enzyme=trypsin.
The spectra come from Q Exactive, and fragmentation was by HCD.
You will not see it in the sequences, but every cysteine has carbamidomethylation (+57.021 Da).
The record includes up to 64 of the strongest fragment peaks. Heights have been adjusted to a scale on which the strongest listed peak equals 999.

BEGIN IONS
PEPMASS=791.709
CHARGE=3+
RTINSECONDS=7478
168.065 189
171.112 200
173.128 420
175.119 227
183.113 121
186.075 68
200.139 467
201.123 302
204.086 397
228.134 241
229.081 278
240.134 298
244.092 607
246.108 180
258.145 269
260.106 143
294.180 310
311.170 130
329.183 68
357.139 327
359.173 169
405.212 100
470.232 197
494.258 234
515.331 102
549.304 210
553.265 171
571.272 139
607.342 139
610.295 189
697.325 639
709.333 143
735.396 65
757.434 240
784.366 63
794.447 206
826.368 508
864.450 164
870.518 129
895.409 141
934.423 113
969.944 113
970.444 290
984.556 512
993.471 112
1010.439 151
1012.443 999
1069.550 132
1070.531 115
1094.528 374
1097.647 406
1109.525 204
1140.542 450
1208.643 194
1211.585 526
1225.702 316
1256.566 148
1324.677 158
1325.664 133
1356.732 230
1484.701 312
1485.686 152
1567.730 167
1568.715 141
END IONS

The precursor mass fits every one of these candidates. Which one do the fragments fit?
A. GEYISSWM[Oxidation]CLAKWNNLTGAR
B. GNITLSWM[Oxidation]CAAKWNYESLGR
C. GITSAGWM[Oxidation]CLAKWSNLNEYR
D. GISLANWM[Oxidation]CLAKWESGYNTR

D fits best.

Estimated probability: 95%
Identified fragments:
mz,ion
171.112,b2
175.119,y1
240.134,b3-H2O
258.145,b3
553.265,y4
610.295,y5
697.325,y6
826.368,y7
1012.443,y8
1140.542,y9
1211.585,y10
1324.677,y11
1484.701,y12
1567.730,y13-CH4SO